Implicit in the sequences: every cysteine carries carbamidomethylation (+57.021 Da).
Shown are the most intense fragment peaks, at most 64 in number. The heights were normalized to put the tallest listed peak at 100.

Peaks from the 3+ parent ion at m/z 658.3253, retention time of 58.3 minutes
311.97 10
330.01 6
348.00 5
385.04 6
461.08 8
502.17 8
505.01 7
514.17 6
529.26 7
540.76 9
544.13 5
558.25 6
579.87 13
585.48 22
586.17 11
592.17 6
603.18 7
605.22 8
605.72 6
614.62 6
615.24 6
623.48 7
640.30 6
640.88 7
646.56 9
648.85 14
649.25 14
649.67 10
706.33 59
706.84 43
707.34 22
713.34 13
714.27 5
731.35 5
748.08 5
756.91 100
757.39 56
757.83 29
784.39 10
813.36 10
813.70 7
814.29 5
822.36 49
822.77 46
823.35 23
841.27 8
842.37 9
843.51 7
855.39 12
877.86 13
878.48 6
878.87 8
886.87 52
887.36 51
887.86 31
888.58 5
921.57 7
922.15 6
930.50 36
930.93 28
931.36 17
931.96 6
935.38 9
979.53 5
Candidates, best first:
1. LSEMTN(+0.98)SETHLNIVEVR [low]
2. LSEMTNSETHLN(+0.98)IVEVR [very low]
The peaks do not settle the modification site.
Fragment assignments for the first candidate:
m/z 756.91: y13++
m/z 706.33: y12++
m/z 886.87: y15++
m/z 822.36: y14++
m/z 930.50: y16++
m/z 648.85: y11++
m/z 540.76: y9++
m/z 842.37: y7
m/z 605.22: y10++
m/z 502.17: y4
m/z 461.08: b4
m/z 979.53: y8

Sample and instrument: The sample was obtained from Rhizobium cf. leguminosarum. Conditions of this sample: material: whole cell lysate; treatment: sulfoquinovose. Protein digestion was performed with trypsin. Fragment spectra were generated by CID and measured on LTQ Orbitrap Elite. Low-resolution MS/MS; allow 0.5 m/z on fragment masses.